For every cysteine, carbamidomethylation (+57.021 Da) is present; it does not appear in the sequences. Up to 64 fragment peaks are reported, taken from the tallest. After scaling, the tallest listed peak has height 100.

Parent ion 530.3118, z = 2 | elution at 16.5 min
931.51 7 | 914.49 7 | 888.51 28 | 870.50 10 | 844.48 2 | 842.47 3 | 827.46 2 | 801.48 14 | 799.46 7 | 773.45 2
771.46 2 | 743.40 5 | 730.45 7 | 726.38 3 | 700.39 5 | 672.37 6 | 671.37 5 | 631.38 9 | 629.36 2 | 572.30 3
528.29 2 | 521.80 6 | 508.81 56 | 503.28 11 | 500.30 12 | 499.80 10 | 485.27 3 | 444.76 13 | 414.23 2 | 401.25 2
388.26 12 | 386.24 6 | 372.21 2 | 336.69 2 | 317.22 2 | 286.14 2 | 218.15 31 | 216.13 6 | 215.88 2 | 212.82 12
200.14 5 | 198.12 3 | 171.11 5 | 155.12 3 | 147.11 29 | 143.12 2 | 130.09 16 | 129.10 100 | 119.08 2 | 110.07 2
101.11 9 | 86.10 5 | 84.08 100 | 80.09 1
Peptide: K(+43.01)SAVKDAVAK, 55% or (+43.01)-KSAVKDAVAK, 30%
The peaks do not settle the modification site.
Organism: Dreissena polymorpha
Measured neutral mass: 1058.609 Da
Peak labels for the first candidate:
84.08  imm(K-NH3)
129.10  y1-H2O+
218.15  y2+
147.11  y1+
888.51  y9+
130.09  y1-NH3+
801.48  y8+
444.76  y9++
388.26  y4+
503.28  y5+
870.50  y9-H2O+
631.38  y6+
101.11  imm(K)
730.45  y7+
521.80  prec-NH3++
672.37  b6+
386.24  int SAVK
743.40  b7+
200.14  y2-H2O+
842.47  b8+
485.27  y5-H2O+
726.38  b7-NH3+
401.25  y8++
317.22  y3+
286.14  int DAV
372.21  b7++
336.69  b6++

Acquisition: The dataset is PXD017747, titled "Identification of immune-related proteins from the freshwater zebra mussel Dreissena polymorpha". The material is from Dreissena polymorpha. Proteins were cut into peptides with trypsin. What were the spectra measured on? Q Exactive HF.